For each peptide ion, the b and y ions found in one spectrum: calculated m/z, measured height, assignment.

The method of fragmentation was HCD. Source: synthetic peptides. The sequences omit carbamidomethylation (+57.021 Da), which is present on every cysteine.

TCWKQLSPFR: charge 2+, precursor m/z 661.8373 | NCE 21
175.119	21	y1
262.086	84	b2
419.240	52	y3
448.165	33	b3
506.272	82	y4
531.298	79	y8^2
576.260	31	b4
611.313	37	y9^2
619.356	55	y5
704.318	29	b5
747.415	100	y6
817.403	48	b6
875.510	48	y7
904.435	34	b7
1061.589	68	y8
1148.556	14	b9

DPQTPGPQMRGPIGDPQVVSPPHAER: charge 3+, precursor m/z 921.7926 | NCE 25
175.119	3	y1
213.087	5	b2
341.146	12	b3
353.685	5	y6^2
375.199	1	y3
442.193	51	b4
446.735	1	y8^2
496.270	1	y9^2
554.764	1	b10^2
560.299	1	y10^2
596.267	1	b6
608.825	25	y11^2
666.339	3	y12^2
688.343	3	b13^2
694.849	3	y13^2
706.363	18	y6
716.854	3	b14^2
774.367	9	b15^2
793.395	22	y7
799.918	1	y15^2
822.894	1	b16^2
886.923	4	b17^2
892.464	19	y8
906.479	2	y17^2
936.457	7	b18^2
971.999	2	y18^2
985.991	3	b19^2
991.532	8	y9
1029.507	2	b20^2
1084.555	5	y20^2
1108.520	3	b10
1113.066	6	y21^2
1119.591	1	y10
1161.592	100	y22^2
1212.116	11	y23^2
1216.643	25	y11
1276.145	2	y24^2
1331.670	2	y12
1375.679	2	b13
1388.692	2	y13
1547.727	7	b15

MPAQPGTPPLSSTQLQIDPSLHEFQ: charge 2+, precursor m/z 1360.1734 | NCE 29
300.138	13	b3
428.196	69	b4
560.246	23	y4
683.318	68	b7
857.415	97	y7
972.442	23	y8
990.508	9	b10
1019.018	62	y18^2
1085.526	7	y9
1146.579	100	y21^2
1164.572	6	b12
1210.608	10	y22^2
1213.585	19	y10
1213.605	19	b23^2
1294.653	9	y24^2
1326.669	10	y11
1642.807	11	y14
1729.839	9	y15
1862.932	15	b18

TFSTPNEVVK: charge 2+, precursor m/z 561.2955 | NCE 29
147.113	7	y1
246.181	5	y2
249.123	34	b2
336.155	2	b3
343.198	2	y6^2
345.250	2	y3
393.721	2	y7^2
685.388	44	y6
786.436	14	y7
873.468	100	y8

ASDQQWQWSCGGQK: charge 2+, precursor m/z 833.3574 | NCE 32
147.113	9	y1
159.076	6	b2
274.103	9	b3
275.171	2	y2
332.193	7	y3
389.214	25	y4
402.162	25	b4
530.221	22	b5
549.245	35	y5
636.277	83	y6
716.300	15	b6
822.356	100	y7
844.358	6	b7
950.415	54	y8
1030.438	5	b8
1136.494	74	y9
1264.553	14	y10

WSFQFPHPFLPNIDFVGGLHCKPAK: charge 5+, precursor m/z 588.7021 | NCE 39
147.113	39	y1
218.150	14	y2
274.119	33	b2
304.169	3	y8^3
315.203	62	y3
370.697	19	y6^2
421.187	9	b3
443.298	13	y4
455.750	9	y8^2
484.261	65	y9^2
533.795	40	y10^2
549.246	4	b4
587.777	6	b9^2
589.319	100	y16^3
603.328	29	y5
607.329	24	y11^2
644.319	11	b10^2
664.843	22	y12^2
721.385	5	y13^2
740.387	25	y6
853.471	4	y7
910.493	5	y8
930.426	4	b7
967.514	34	y9
1015.502	12	b17^2
1066.583	6	y10
1287.631	6	b10

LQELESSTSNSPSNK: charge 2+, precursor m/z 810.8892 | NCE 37
147.113	13	y1
242.150	100	b2
261.156	17	y2
348.188	9	y3
371.193	56	b3
445.241	88	y4
484.277	5	b4
532.273	27	y5
646.315	9	y6
733.348	18	y7
834.395	11	y8
921.427	12	y9
1008.459	29	y10
1137.502	19	y11
1250.586	12	y12
1379.629	8	y13

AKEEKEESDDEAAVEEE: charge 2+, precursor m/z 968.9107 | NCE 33
148.060	81	y1
200.139	28	b2
277.103	37	y2
329.182	15	b3
406.146	22	y3
458.225	25	b4
505.214	11	y4
523.735	2	b9^2
581.249	25	b10^2
586.320	23	b5
645.770	40	b11^2
681.289	98	b12^2
715.362	18	b6
716.807	100	b13^2
766.342	23	b14^2
830.863	14	b15^2
844.405	24	b7
895.384	5	b16^2
931.437	9	b8
1046.464	17	b9
1161.491	19	b10
1290.533	19	b11
1361.570	32	b12
1432.607	56	b13
1531.676	35	b14
1660.718	9	b15

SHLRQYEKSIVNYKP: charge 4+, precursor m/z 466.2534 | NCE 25
116.071	100	y1
225.098	36	b2
244.166	6	y2
247.645	4	b4^2
310.674	6	y5^2
311.675	2	b5^2
338.182	5	b3
393.206	3	b6^2
407.229	8	y3
414.891	10	b10^3
447.914	13	b11^3
485.928	4	b12^3
508.944	6	y12^3
521.272	36	y4
521.775	20	b8^2
540.283	6	b13^3
546.638	52	y13^3
565.291	23	b9^2
582.981	10	b14^3
592.325	4	y14^3
620.340	19	y5
621.833	15	b10^2
622.342	12	b5
671.367	10	b11^2
728.389	11	b12^2
809.920	20	b13^2
914.448	7	b7

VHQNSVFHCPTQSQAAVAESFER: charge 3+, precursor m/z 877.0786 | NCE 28
175.119	21	y1
226.119	9	y3^2
237.135	100	b2
365.193	26	b3
475.236	7	b8^2
479.236	6	b4
538.262	23	y4
555.251	20	b9^2
566.268	7	b5
654.301	16	b11^2
665.337	7	b6
667.305	21	y5
718.330	29	b12^2
738.342	69	y6
760.871	13	y14^2
761.846	24	b13^2
825.876	31	b14^2
837.410	44	y7
840.886	16	y15^2
861.394	54	b15^2
896.913	33	b16^2
908.447	65	y8
946.447	18	b17^2
949.464	14	b8
979.484	69	y9
981.966	10	b18^2
982.950	14	y17^2
1107.543	28	y10
1109.495	25	b9
1133.021	15	y20^2
1194.575	54	y11
1197.051	38	y21^2
1322.634	14	y12
1520.734	16	y14

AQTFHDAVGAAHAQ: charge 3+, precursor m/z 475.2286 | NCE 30
147.076	13	y1
200.103	40	b2
218.114	15	y2
249.127	5	y5^2
277.638	4	y6^2
301.151	3	b3
327.172	3	y7^2
350.656	7	b6^2
355.172	30	y3
386.175	20	b7^2
426.210	23	y4
464.220	2	b9^2
488.733	60	y10^2
497.247	11	y5
554.268	100	y6
562.268	11	y11^2
585.278	1	b5
603.786	7	b12^2
612.791	38	y12^2
653.337	21	y7
676.821	2	y13^2
700.305	8	b6
724.374	16	y8
771.342	26	b7
839.401	25	y9
870.410	11	b8
927.432	2	b9
976.460	7	y10
998.469	1	b10
1069.506	1	b11

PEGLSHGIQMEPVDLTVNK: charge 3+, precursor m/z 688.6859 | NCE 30
147.113	8	y1
227.103	11	b2
261.156	9	y2
284.124	2	b3
311.153	1	b6^2
339.664	9	b7^2
360.224	2	y3
396.206	5	b8^2
397.208	2	b4
443.256	15	y8^2
460.235	30	b9^2
461.272	4	y4
525.755	8	b10^2
574.356	6	y5
590.277	12	b11^2
621.299	4	b6
638.803	3	b12^2
678.321	4	b7
689.383	100	y6
745.851	5	b14^2
788.451	4	y7
791.405	9	b8
885.504	34	y8
919.463	13	b9
919.477	13	y17^2
983.999	3	y18^2
1014.547	5	y9
1050.504	4	b10
1145.587	6	y10
1179.546	9	b11